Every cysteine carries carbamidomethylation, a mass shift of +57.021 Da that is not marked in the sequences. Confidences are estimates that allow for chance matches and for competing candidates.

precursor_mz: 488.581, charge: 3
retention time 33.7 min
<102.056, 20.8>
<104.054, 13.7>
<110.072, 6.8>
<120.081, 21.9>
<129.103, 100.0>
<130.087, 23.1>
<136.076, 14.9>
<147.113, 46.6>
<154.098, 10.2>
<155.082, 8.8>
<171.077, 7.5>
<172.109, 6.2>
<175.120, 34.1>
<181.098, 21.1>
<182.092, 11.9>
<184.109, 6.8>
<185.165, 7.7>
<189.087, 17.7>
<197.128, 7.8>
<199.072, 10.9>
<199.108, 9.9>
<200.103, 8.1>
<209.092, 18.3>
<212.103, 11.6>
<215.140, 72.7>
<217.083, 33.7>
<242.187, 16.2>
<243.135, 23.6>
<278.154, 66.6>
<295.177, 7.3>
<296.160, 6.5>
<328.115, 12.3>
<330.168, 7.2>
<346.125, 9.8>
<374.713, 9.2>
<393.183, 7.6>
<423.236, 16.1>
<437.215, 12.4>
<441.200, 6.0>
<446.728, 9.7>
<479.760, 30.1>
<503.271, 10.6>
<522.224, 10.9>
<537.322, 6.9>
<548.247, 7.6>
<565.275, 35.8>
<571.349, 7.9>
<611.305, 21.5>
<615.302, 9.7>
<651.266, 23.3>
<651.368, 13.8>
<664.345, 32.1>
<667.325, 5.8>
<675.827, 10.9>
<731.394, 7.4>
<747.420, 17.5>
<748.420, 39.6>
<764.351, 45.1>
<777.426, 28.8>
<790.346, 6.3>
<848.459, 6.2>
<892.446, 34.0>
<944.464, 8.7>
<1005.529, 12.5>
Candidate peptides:
- LESEIKIEEDMK (firm)
PTMs: none; Molecular formula: C62H106N14O24S; Matched intensity: 49%; Bonds covered: 11 of 11; From protein: Mitochondrial acidic protein MAM33 (FUG_LOCUS244940, A0A2H3FM51); Residues: 65-76; Taxon: Gibberella zeae; Order not shown by the fragments: none
Peaks accounted for: y1+ at 147.113, y2+ at 278.154, y3+ at 393.183, y4+ at 522.224, y5+ at 651.266, y6+ at 764.351, y7+ at 892.446, y7++ at 446.728, y8+ at 1005.529, y8++ at 503.271, y10++ at 611.305, y11++ at 675.827, b2+ at 243.135, b3+ at 330.168, y1-H2O+ at 129.103, y1-NH3+ at 130.087, b4-H2O+ at 441.200, a2+ at 215.140, internal ESE-H2O at 328.115, internal ESE at 346.125, imm(E) at 102.056, imm(M) at 104.054
Likely co-fragmented peptide: QALVQFDR/2 at m/z 488.76, with y1+ at 175.120, b2+ at 200.103, y3+ at 437.215, y4+ at 565.275, y5+ at 664.345, y6+ at 777.426, y7+ at 848.459

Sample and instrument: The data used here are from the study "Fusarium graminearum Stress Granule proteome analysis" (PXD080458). Species sampled: Fusarium graminearum. Sample details: extract: stress granule-enriched fraction. Peptides were generated by digestion with trypsin. The experiment used Q Exactive as its mass spectrometer.